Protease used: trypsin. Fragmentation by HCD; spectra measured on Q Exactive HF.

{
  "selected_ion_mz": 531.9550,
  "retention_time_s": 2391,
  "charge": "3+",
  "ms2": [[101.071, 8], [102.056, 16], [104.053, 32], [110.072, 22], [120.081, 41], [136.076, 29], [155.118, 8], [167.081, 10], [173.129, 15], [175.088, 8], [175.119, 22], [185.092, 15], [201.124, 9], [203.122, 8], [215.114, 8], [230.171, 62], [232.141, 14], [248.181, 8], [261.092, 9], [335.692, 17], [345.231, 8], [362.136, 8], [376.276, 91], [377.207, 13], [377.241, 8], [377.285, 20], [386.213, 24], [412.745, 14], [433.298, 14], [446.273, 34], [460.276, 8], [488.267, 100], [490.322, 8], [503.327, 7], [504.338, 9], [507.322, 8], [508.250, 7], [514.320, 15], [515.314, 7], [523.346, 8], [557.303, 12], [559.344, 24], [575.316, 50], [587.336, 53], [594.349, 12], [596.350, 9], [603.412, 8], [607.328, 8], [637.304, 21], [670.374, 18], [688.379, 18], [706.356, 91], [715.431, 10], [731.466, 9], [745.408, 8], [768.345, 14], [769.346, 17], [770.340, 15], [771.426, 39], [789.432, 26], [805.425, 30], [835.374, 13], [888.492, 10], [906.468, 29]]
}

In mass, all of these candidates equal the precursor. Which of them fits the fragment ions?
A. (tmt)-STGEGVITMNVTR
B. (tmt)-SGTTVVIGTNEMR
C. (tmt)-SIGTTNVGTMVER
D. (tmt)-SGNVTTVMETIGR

Which one? D, (tmt)-SGNVTTVMETIGR. b and y ion matches: 1 for A, 1 for B, 1 for C and 12 for D.

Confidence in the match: firm, 99%
Assignments: {"E immonium": 102.056, "M immonium": 104.053, "VT-CO internal": 173.129, "y1": 175.119, "VT internal": 201.124, "y2-NH3": 215.114, "whole tag": 230.171, "y2": 232.141, "ME internal": 261.092, "MET internal": 362.136, "y4": 446.273, "a3": 460.276, "b3": 488.267, "y5-H2O": 557.303, "a4": 559.344, "y5": 575.316, "b4": 587.336, "b5-H2O": 670.374, "b5": 688.379, "y6": 706.356, "b6-H2O": 771.426, "b6": 789.432, "y7": 805.425, "b7": 888.492, "y8": 906.468}